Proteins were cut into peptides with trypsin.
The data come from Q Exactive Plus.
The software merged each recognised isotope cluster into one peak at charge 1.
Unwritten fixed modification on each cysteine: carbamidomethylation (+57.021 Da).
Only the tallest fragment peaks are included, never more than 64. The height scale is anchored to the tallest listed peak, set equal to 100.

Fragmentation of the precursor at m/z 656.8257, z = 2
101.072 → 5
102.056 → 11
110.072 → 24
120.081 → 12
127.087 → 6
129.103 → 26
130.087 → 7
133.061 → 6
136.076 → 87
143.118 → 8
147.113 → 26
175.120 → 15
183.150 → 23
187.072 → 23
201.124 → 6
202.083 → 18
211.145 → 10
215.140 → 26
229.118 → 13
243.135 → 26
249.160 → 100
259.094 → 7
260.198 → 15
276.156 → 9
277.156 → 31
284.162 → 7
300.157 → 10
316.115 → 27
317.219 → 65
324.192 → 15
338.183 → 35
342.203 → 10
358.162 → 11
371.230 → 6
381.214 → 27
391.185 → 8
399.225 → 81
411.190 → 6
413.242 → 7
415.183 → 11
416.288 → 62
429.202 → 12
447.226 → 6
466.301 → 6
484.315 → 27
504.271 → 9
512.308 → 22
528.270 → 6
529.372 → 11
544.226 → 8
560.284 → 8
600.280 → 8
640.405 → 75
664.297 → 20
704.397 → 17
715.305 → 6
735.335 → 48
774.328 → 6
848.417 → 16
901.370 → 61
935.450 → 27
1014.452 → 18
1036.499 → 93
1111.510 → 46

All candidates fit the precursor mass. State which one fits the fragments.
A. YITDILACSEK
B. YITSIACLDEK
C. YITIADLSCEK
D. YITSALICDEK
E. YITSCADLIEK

B; YITSIACLDEK.

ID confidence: 0.99
Peak labels:
- 147.113: y1
- 276.156: y2
- 391.185: y3
- 504.271: y4
- 664.297: y5
- 735.335: y6
- 848.417: y7
- 935.450: y8
- 1036.499: y9
- 277.156: b2
- 129.103: y1-H2O
- 130.087: y1-NH3
- 447.226: b4-H2O
- 249.160: a2
- 358.162: int. LDE
- 102.056: imm(E)
- 136.076: imm(Y)